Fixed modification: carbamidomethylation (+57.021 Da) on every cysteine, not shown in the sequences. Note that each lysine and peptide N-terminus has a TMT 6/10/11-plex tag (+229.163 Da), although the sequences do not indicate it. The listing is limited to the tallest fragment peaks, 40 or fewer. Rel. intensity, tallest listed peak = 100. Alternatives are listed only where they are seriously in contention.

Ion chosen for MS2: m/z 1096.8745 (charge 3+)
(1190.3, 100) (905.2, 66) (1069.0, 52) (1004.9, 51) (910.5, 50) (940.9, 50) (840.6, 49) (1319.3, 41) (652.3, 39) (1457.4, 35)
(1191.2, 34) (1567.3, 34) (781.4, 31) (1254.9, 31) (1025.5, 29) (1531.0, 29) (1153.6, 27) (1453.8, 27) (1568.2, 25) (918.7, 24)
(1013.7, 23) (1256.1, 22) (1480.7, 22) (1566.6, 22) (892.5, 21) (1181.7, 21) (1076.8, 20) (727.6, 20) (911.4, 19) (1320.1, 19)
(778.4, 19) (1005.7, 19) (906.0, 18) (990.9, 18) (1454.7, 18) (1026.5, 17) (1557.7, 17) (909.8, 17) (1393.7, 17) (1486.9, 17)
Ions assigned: 652.3 -> y3 | 781.4 -> y4 | 910.5 -> y5 | 1025.5 -> y6 | 1153.6 -> y7 | 1480.7 -> y10 | 918.7 -> y13(2+) | 1486.9 -> y24(2+) | 778.4 -> b5 | 1453.8 -> b12 | 727.6 -> b12(2+) | 840.6 -> b14(2+) | 905.2 -> b15(2+) | 940.9 -> b16(2+) | 1004.9 -> b17(2+) | 1190.3 -> b20(2+) | 1254.9 -> b21(2+) | 1319.3 -> b22(2+) | 1457.4 -> b24(2+) | 892.5 -> y5-H2O | 911.4 -> y5 M+1 | 1026.5 -> y6 M+1 | 1454.7 -> b12 M+1
Likeliest peptide: SFGTRPLSSGFSPEEAQQQDEEFEK
Match probability: 0.99
Mods: only the fixed ones; Theoretical neutral mass: 3287.5988 Da; Bond coverage: 13 of 24; From protein: 182 kDa tankyrase-1-binding protein (TNKS1BP1, Q9C0C2)

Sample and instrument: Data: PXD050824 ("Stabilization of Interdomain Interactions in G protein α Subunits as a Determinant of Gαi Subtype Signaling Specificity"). Species of origin: Homo sapiens. Proteins were digested with trypsin. MS2 spectra: CID, acquired on Orbitrap Fusion. Fragment masses are of low resolution, good to about 0.5 m/z.